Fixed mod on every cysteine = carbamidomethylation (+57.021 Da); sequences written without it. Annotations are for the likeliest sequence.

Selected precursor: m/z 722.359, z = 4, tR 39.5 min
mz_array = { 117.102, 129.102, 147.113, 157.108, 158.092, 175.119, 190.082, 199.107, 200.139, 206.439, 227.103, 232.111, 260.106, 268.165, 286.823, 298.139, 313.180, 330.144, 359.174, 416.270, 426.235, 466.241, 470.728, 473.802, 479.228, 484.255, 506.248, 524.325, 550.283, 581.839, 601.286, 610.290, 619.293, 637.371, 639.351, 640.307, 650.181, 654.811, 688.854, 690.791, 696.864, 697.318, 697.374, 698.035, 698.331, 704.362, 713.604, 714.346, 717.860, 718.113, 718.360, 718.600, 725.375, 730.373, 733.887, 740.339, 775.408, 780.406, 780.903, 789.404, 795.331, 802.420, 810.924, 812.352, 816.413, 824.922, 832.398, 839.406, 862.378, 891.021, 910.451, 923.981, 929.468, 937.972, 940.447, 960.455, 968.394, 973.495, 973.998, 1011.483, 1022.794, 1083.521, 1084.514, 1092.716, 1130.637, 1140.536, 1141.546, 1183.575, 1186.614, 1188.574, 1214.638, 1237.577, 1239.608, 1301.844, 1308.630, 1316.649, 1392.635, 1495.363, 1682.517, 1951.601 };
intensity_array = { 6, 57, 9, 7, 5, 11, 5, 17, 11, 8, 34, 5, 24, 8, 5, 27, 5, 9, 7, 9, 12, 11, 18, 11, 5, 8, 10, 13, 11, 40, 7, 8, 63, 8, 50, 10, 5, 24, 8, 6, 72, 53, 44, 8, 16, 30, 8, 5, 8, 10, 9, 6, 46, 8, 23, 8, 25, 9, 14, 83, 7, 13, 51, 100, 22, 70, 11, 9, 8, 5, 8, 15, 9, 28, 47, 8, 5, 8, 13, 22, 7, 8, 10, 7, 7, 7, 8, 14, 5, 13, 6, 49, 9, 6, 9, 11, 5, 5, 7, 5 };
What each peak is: [(175.119, "y(1)"), (466.241, "y(4)"), (640.307, "y(6)"), (697.318, "y(7)"), (812.352, "y(8)"), (940.447, "y(9)"), (470.728, "y(9)(2+)"), (1011.483, "y(10)"), (506.248, "y(10)(2+)"), (1140.536, "y(11)"), (1237.577, "y(12)"), (619.293, "y(12)(2+)"), (1308.630, "y(13)"), (654.811, "y(13)(2+)"), (862.378, "y(17)(2+)"), (910.451, "y(26)(3+)"), (473.802, "b(8)(2+)"), (524.325, "b(9)(2+)"), (581.839, "b(10)(2+)"), (639.351, "b(11)(2+)"), (696.864, "b(12)(2+)"), (725.375, "b(13)(2+)"), (789.404, "b(14)(2+)"), (824.922, "b(15)(2+)"), (550.283, "b(15)(3+)"), (937.972, "b(17)(2+)"), (973.495, "b(18)(2+)"), (730.373, "b(20)(3+)"), (157.108, "y(1)-18"), (158.092, "y(1)-17"), (795.331, "y(8)-17"), (610.290, "y(12)-18(2+)"), (780.406, "b(14)-18(2+)"), (816.413, "b(15)-17(2+)"), (929.468, "b(17)-17(2+)"), (717.860, "prec-17(4+)"), (199.107, "int PE-28"), (200.139, "int AK"), (227.103, "int PE"), (298.139, "int APE"), (426.235, "int PEAK"), (718.113, "prec-17(4+)+i"), (718.360, "prec-17(4+)+2i"), (780.903, "b(14)-18(2+)+i"), (973.998, "b(18)(2+)+i"), (1141.546, "y(11)+i")]
Possible identities:
* RPLRPQVVTDDDGQAPEAKDGSSFSGR picked at isotope +1 (high)
Mods: none | Formula: C120H193N39O44 | Theoretical neutral mass: 2884.4064 Da | Share of listed intensity explained: 64% | Protein match: Adipocyte plasma membrane-associated protein (APMAP, Q9HDC9) | Protein's organism: Homo sapiens | Stretches of unproven order: P2-V8, F24-G26

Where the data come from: Sample from Homo sapiens. Conditions of this sample: clinical group: histologically normal; time: adult; material: CD8+ T cells; extract: SDS-PAGE gel protein fractionation; method: gel fractionation, LTQ Orbitrap Elite; fraction: 15. The peptides result from digestion with trypsin. Fragmentation by HCD.